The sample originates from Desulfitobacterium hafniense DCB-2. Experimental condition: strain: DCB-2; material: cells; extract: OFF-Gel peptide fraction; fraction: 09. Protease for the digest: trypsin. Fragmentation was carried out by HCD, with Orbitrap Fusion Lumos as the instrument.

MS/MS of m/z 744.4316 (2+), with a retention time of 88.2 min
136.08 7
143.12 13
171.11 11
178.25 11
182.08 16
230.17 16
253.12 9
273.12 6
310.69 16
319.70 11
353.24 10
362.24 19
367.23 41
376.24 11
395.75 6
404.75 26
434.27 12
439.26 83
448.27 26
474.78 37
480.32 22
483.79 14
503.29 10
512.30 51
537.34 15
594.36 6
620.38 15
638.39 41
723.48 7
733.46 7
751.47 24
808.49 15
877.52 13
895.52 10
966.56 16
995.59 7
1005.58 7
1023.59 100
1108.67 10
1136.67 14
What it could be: {"(tmt)-HIGTIGSAGIVAY": "secure"}
Modifications: a TMT 6/10/11-plex tag on the N-terminus
Formula: C65[13C]4H111N16[15N]O19
Monoisotopic mass: 1486.8347 Da
From protein: ABC transporter related (Dhaf_0341, B8G1N5)
Protein positions: 41-53
Species: Desulfitobacterium hafniense
Order taken from the database: none
Labelled peaks: 136.08 Imm-Y | 143.12 int(IG-CO) | 171.11 int(IG) | 182.08 y(1) | 230.17 tag ion | 253.12 y(2) | 273.12 int(GSAG) | 367.23 b(1) | 395.75 b(6)-H2O²⁺ | 404.75 b(6)²⁺ | 439.26 b(7)-H2O²⁺ | 448.27 b(7)²⁺ | 474.78 b(8)-H2O²⁺ | 480.32 b(2) | 483.79 b(8)²⁺ | 503.29 b(9)-H2O²⁺ | 512.30 b(9)²⁺ | 537.34 b(3) | 620.38 b(4)-H2O | 638.39 b(4) | 723.48 a(5) | 733.46 b(5)-H2O | 751.47 b(5) | 808.49 b(6) | 877.52 b(7)-H2O | 895.52 b(7) | 966.56 b(8) | 995.59 a(9) | 1005.58 b(9)-H2O | 1023.59 b(9) | 1108.67 a(10) | 1136.67 b(10)